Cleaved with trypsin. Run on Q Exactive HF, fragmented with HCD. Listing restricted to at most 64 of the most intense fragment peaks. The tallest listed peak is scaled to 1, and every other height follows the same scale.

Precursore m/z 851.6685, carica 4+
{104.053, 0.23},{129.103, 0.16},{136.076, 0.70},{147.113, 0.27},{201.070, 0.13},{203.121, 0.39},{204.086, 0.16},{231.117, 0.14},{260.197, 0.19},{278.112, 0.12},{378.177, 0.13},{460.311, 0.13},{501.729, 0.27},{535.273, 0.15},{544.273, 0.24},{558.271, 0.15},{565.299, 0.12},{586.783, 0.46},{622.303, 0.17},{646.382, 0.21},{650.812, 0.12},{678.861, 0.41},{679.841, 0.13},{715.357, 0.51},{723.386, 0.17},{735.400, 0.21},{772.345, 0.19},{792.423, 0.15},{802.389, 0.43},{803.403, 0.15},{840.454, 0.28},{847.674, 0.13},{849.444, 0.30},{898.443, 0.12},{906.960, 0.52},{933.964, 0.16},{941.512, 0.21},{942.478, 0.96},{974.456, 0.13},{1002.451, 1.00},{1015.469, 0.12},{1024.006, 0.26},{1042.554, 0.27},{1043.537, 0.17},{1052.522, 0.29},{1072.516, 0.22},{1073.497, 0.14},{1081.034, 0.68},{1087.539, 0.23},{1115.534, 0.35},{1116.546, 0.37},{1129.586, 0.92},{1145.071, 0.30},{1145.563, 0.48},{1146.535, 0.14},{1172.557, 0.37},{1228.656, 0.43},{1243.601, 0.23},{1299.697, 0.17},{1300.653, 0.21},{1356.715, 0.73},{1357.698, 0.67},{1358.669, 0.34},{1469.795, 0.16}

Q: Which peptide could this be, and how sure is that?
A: MVGRVGDSPCIGAGGYADNNLGAVSTTGHGESILK
Certainty: high, 99%
Close rivals: none found

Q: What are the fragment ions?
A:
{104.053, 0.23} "imm M",{129.103, 0.16} "y1-H2O+",{136.076, 0.70} "imm Y",{147.113, 0.27} "y1+",{201.070, 0.13} "PC internal",{203.121, 0.39} "a2+",{204.086, 0.16} "unknown",{231.117, 0.14} "b2+",{260.197, 0.19} "y2+",{278.112, 0.12} "GGY internal",{378.177, 0.13} "unknown",{460.311, 0.13} "y4+",{501.729, 0.27} "b10++",{535.273, 0.15} "unknown",{544.273, 0.24} "unknown",{558.271, 0.15} "b11++",{565.299, 0.12} "y11++",{586.783, 0.46} "b12++",{622.303, 0.17} "b13++",{646.382, 0.21} "y6+",{650.812, 0.12} "b14++",{678.861, 0.41} "y14++",{679.841, 0.13} "unknown",{715.357, 0.51} "b7+",{723.386, 0.17} "unknown",{735.400, 0.21} "y15++",{772.345, 0.19} "unknown",{792.423, 0.15} "y16++",{802.389, 0.43} "b8+",{803.403, 0.15} "unknown",{840.454, 0.28} "y8+",{847.674, 0.13} "unknown",{849.444, 0.30} "y17++",{898.443, 0.12} "y18-NH3++",{906.960, 0.52} "y18++",{933.964, 0.16} "y19-NH3++",{941.512, 0.21} "y9+",{942.478, 0.96} "y19++",{974.456, 0.13} "a10+",{1002.451, 1.00} "b10+",{1015.469, 0.12} "b21-H2O++",{1024.006, 0.26} "y20++",{1042.554, 0.27} "y10+",{1043.537, 0.17} "unknown",{1052.522, 0.29} "y21++",{1072.516, 0.22} "y22-NH3++",{1073.497, 0.14} "unknown",{1081.034, 0.68} "y22++",{1087.539, 0.23} "a11+",{1115.534, 0.35} "b11+",{1116.546, 0.37} "y23++",{1129.586, 0.92} "y11+",{1145.071, 0.30} "y24++",{1145.563, 0.48} "y24++ isotope",{1146.535, 0.14} "unknown",{1172.557, 0.37} "b12+",{1228.656, 0.43} "y12+",{1243.601, 0.23} "b13+",{1299.697, 0.17} "y13+",{1300.653, 0.21} "unknown",{1356.715, 0.73} "y14+",{1357.698, 0.67} "unknown",{1358.669, 0.34} "unknown",{1469.795, 0.16} "y15+"

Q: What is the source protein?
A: Isoaspartyl peptidase/L-asparaginase (Asrgl1, Q8C0M9), residues 210 to 244.

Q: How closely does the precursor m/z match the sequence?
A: Error in ppm: +4.5 (calculated m/z 851.6647).

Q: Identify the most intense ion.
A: The ion b10+ gives the peak at m/z 1002.451; it corresponds to the first 10 residues (MVGRVGDSPC), charge 1+.

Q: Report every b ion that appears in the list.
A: b2, b7, b8, b10, b11, b12, b13 and b14.